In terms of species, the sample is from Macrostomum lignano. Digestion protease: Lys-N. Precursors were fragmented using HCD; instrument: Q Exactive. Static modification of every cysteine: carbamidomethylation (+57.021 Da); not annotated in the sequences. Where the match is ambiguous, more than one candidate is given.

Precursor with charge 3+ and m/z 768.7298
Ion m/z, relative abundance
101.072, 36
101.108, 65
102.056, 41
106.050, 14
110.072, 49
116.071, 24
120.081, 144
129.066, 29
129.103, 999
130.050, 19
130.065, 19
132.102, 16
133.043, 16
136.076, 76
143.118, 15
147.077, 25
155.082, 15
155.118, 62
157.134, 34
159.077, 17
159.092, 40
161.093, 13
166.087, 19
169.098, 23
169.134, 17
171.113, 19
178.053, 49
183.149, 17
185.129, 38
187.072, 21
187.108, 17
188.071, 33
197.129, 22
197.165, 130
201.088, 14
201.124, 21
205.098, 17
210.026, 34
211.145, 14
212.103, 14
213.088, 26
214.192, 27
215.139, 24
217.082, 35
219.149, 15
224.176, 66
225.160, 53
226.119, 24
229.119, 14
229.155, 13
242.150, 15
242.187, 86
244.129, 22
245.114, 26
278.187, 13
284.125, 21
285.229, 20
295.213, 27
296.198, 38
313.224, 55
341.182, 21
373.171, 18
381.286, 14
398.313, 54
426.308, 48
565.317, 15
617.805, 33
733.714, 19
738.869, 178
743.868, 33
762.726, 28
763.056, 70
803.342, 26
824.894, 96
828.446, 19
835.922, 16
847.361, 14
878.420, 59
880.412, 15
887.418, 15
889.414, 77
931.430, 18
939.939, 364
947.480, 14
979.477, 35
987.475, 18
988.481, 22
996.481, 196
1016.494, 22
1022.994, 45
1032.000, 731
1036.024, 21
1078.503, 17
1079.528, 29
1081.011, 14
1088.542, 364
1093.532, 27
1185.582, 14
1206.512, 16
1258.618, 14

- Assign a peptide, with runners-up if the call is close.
  KLAITEGDLERAESRLESAES
How sure: 99%

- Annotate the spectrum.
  [(101.11, "a1+"), (102.06, "imm(E)"), (106.05, "y1+"), (157.13, "LA-CO internal"), (159.08, "SA internal"), (185.13, "LA internal"), (187.07, "EG internal"), (197.13, "IT-H2O internal"), (201.09, "AE internal"), (201.12, "DL-CO internal"), (214.19, "a2+"), (215.14, "IT internal"), (217.08, "y2-H2O+"), (224.18, "b2-H2O+"), (225.16, "b2-NH3+"), (229.12, "DL internal"), (242.19, "b2+"), (285.23, "a3+"), (295.21, "b3-H2O+"), (296.20, "b3-NH3+"), (313.22, "b3+"), (398.31, "a4+"), (426.31, "b4+"), (617.81, "y11++"), (738.87, "y13++"), (762.73, "p-H2O+++"), (763.06, "p-NH3+++"), (824.89, "y15++"), (828.45, "b8+"), (878.42, "y8+"), (880.41, "y16-H2O++"), (889.41, "y16++"), (931.43, "y17-NH3++"), (939.94, "y17++"), (987.48, "y18-H2O++"), (996.48, "y18++"), (1022.99, "y19-H2O++"), (1032.00, "y19++"), (1078.50, "y10+"), (1079.53, "y20-H2O++"), (1088.54, "y20++")]

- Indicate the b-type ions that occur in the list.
  b2, b3, b4 and b8.

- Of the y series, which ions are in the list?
  y1, y8, y10, y11, y13, y15, y16, y17, y18, y19 and y20.